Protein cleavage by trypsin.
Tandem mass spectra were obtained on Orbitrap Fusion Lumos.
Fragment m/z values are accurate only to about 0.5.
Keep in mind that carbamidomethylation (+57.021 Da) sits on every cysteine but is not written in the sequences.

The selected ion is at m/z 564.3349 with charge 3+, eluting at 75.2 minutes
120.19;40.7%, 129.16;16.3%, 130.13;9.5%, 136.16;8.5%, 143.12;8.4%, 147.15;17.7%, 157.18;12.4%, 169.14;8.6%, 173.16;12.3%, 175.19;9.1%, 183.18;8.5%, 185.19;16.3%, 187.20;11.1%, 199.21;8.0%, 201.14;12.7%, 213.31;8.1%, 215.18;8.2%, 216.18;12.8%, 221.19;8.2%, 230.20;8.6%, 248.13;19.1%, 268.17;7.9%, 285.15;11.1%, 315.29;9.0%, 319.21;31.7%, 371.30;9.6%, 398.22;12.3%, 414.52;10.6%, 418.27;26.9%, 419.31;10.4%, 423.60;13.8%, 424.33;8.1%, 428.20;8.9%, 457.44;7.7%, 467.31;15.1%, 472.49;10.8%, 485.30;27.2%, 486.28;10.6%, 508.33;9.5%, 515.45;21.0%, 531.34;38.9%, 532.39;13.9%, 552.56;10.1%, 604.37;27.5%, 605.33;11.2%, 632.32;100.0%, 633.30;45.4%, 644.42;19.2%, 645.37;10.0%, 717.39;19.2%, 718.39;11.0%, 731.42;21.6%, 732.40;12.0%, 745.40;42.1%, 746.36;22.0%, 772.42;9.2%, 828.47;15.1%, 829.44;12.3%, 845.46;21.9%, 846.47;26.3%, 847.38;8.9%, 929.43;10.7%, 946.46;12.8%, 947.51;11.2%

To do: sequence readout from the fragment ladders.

Taking the precursor at m/z 564.3349 with its charge of 3+, we get a neutral mass of 1689.983 Da.

y series read C-terminus first; origin at water plus a proton (19.018):
y1 147.15: +128.13 = K/Q
y2 248.13: +100.98 = T
y3 319.21: +71.08 = A
y4 418.27: +99.06 = V
y5 531.34: +113.07 = L/I
y6 644.42: +113.08 = L/I
y7 731.42: +87.00 = S
y8 845.46: +114.04 = N
y9 946.46: +101.00 = T
Intact peptide (MH+) less the final y ion: 744.53 = an open gap

b ladder (N-terminus first), start = proton (1.007):
b2 285.15: +284.14 = maybe F + H, or H + M(+15.99), or K/Q + R; order not shown
b3 398.22: +113.07 = L/I
b4 485.30: +87.08 = S
b5 632.32: +147.02 = F
b6 745.40: +113.08 = L/I
b7 846.47: +101.07 = T

These singly charged ions give only part of the sequence: [284.14 Da]LSFLTNSLLVAT(K/Q). I and L are not distinguished.

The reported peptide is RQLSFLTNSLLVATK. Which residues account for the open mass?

- RQ: calculated 284.160, observed 284.14
Whole peptide: calculated 1689.978 Da, measured 1689.983.

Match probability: 99%
Assigned peaks: immonium F 120.19; a1 or y1-H2O 129.16; b2++ 143.12; y1 147.15; y2 248.13; b2-NH3 268.17; b2 285.15; y3 319.21; b3 398.22; y4 418.27; y4 13C 419.31; b7++ or y8++ 423.60; a4 457.44; b4-H2O 467.31; b4 485.30; b4 13C 486.28; b9-H2O++ 515.45; y5 531.34; y5 13C 532.39; b5 632.32; b5 13C 633.30; y6 644.42; y6 13C 645.37; a6 717.39; y7 731.42; y7 13C 732.40; b6 745.40; b6 13C 746.36; b7-H2O or y8-NH3 828.47; y8 845.46; b7 846.47; b7 13C 847.38; y9 946.46